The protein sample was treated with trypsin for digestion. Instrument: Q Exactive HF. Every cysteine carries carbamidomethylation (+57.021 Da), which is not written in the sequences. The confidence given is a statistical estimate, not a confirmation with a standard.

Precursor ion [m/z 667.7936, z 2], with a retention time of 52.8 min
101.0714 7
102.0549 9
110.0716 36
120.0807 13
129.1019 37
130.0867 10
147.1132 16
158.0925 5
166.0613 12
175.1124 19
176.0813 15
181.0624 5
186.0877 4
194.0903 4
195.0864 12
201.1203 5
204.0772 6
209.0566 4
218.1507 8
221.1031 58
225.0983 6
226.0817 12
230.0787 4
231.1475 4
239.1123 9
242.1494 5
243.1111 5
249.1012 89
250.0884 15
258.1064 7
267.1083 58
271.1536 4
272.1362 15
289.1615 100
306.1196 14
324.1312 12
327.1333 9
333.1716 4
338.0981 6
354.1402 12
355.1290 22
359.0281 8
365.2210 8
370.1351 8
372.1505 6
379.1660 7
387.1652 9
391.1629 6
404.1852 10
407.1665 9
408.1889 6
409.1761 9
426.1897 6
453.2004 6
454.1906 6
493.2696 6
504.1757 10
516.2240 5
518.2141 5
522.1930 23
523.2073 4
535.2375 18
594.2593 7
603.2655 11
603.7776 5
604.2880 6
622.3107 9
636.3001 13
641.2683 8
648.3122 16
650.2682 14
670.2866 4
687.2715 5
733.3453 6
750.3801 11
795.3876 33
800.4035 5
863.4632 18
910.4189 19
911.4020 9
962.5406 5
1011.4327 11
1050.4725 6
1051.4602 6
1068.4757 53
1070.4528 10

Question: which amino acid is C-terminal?
It is arginine (R).

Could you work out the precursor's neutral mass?
From (m/z − 1.00728) × 2 we get 1333.573 Da.

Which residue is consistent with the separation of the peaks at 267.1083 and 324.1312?
Difference 57.0229, in line with glycine (G) (residue mass 57.0215).

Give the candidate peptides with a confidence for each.
* EHGTDFLMDNR | high

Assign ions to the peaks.
102.0549 (a1), 110.0716 (H immonium), 120.0807 (F immonium), 158.0925 (y1-NH3), 195.0864 (int HG), 230.0787 (int DN), 239.1123 (a2), 249.1012 (b2-H2O), 267.1083 (b2), 272.1362 (y2-NH3), 289.1615 (y2), 306.1196 (b3-H2O), 324.1312 (b3), 387.1652 (y3-NH3), 404.1852 (y3), 407.1665 (b4-H2O), 522.1930 (b5-H2O), 535.2375 (y4), 594.2593 (y10-H2O²⁺), 603.2655 (y10²⁺), 648.3122 (y5), 687.2715 (b6), 795.3876 (y6), 910.4189 (y7), 1050.4725 (y9-H2O), 1051.4602 (y9-NH3), 1068.4757 (y9)

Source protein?
Asparagine--tRNA ligase (asnS, Q04JK7, Streptococcus pneumoniae), residues 117 to 127.